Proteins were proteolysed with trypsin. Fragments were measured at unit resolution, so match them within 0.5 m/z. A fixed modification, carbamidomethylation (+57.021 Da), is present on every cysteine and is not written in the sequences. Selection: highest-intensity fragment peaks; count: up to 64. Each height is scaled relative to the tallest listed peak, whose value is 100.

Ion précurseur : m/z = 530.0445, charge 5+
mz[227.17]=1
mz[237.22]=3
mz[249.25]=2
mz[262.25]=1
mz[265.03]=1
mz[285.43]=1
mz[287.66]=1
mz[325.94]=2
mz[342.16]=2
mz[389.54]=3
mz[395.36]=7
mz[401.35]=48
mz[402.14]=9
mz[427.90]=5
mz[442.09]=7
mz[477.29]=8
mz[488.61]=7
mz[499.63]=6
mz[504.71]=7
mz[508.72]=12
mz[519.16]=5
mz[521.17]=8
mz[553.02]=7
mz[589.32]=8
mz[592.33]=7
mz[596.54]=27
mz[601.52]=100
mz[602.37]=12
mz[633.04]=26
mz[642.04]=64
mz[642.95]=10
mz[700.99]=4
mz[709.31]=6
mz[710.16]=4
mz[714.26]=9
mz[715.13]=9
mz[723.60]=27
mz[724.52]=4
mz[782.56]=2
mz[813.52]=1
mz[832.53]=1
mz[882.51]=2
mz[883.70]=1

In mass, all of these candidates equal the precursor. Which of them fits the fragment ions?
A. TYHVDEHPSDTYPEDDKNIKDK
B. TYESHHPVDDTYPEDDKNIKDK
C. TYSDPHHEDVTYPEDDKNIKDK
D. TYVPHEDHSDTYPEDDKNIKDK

Chosen: A (TYHVDEHPSDTYPEDDKNIKDK).

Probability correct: 0.99
Fragment annotation:
mz,ion
237.22,a2
553.02,y9²⁺
589.32,y15³⁺
596.54,b15³⁺
601.52,y10²⁺
633.04,b11-H2O²⁺
642.04,b11²⁺
714.26,b12-H2O²⁺
723.60,b12²⁺